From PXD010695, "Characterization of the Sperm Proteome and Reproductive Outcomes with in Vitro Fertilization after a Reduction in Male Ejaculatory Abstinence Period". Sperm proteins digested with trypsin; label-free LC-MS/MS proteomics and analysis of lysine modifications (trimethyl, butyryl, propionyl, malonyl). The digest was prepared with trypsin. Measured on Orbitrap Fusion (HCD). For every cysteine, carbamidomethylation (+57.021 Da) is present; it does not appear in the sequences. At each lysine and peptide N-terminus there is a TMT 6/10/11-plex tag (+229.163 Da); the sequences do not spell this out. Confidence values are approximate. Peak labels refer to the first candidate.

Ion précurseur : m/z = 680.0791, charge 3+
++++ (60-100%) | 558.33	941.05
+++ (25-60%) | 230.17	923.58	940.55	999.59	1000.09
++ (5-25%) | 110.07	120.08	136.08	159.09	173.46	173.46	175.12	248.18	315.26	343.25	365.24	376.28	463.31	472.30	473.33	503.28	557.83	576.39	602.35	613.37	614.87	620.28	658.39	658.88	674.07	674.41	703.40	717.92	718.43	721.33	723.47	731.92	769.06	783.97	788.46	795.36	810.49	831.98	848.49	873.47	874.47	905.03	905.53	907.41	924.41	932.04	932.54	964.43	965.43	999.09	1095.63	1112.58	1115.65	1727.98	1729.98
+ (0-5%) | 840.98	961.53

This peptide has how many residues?
The peptide is 12 residues long.

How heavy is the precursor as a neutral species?
Take the m/z, subtract 1.00728, multiply what remains by 3, and you get 2037.215 Da.

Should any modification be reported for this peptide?
Nope.

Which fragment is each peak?
Imm-F = 120.08 | tag ion = 230.17 | a1+ = 315.26 | b1+ = 343.25 | y1+ = 376.28 | y2+ = 463.31 | b2+ = 472.30 | b6++ = 558.33 | y3+ = 576.39 | b7++ = 614.87 | b8++ = 658.39 | parent-H2O+++ = 674.07 | parent-NH3+++ = 674.41 | y9-NH3++ = 718.43 | y4+ = 723.47 | b9++ = 731.92 | y10++ = 783.97 | b10++ = 788.46 | y5+ = 810.49 | b11++ = 831.98 | y11++ = 848.49 | y6+ = 923.58 | y8+ = 1095.63 | b6+ = 1115.65

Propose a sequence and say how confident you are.
LENKGDLSFLSK
Chance of being right: 0.99

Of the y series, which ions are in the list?
y1, y2, y3, y4, y5, y6, y8, y10 and y11.

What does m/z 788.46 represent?
Ion: b10++. m/z: 788.46. Corresponds to the first 10 residues (LENKGDLSFL), charge 2+.